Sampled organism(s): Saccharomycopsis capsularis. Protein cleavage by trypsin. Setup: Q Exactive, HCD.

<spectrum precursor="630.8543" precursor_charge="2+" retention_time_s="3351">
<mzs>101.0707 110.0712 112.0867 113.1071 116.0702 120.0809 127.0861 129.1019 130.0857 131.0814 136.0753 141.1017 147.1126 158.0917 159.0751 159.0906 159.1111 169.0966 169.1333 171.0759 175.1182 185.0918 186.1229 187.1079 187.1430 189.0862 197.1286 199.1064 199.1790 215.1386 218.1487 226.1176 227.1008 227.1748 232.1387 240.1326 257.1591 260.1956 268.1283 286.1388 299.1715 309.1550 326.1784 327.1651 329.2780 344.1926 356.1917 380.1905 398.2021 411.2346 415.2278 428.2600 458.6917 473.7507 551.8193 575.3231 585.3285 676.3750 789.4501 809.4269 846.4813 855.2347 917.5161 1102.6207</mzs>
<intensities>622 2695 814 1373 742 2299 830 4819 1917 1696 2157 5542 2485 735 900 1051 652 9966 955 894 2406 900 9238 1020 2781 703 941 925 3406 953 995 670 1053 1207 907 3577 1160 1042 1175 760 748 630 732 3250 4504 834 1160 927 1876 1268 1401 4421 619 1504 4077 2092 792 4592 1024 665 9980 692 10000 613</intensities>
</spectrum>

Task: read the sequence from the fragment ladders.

In neutral form, the 2+ precursor at m/z 630.8543 has a mass of 1259.694 Da.

y ladder, starting at 19.018 for water plus a proton, read from the C-terminus:
y1 175.1182: +156.1004 = R
y2 232.1387: +57.0205 = G
y4 428.2600: +196.1213 = a gap that could be P + V
y5 575.3231: +147.0631 = F
y6 676.3750: +101.0519 = T
y7 789.4501: +113.0751 = L/I
y8 846.4813: +57.0312 = G
y9 917.5161: +71.0348 = A
y10 1102.6207: +185.1046 = K(+57.02)
Remainder from the last y ion to MH+: 158.08 = a gap that could be A + S, or G + T

From a start of one proton (1.007), the b ions read from the N-terminal end:
b2 159.0751: +158.0678 = a gap that could be A + S, or G + T
b3 344.1926: +185.1175 = K(+57.02)
b4 415.2278: +71.0352 = A
b6 585.3285: +170.1007 = a gap that could be A + V, or G + L/I

Reading, N- to C-terminus: {158.0678}K[+57.0215]AGLTF{196.1213}GR (unresolved stretches are given as masses). L is written for L/I.

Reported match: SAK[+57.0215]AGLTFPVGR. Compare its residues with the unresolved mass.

158.0678 = SA (calculated 158.069)
196.1213 = PV (calculated 196.121)
Its calculated mass is 1259.699 Da, and the precursor gives 1259.694.

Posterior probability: 90%
Peak identities: y9 = 917.5161 | y8 = 846.4813 | y6 = 676.3750 | y4 = 428.2600 | y10²⁺ = 551.8193 | b3-NH3 = 327.1651 | int(LT-CO) = 187.1430 | y1 = 175.1182 | imm(F) = 120.0809 | y5 = 575.3231 | b4-NH3 = 398.2021 | a2 = 131.0814 | b4 = 415.2278 | y4-NH3 = 411.2346 | int(AK[+57.0215]) = 257.1591 | y7 = 789.4501 | int(PV-CO) = 169.1333 | int(LT) = 215.1386 | int(PV) = 197.1286 | y2 = 232.1387 | b2 = 159.0751 | b3 = 344.1926 | imm(R-NH3) = 112.0867 | b6 = 585.3285 | y1-NH3 = 158.0917 | b3-H2O = 326.1784 | y10 = 1102.6207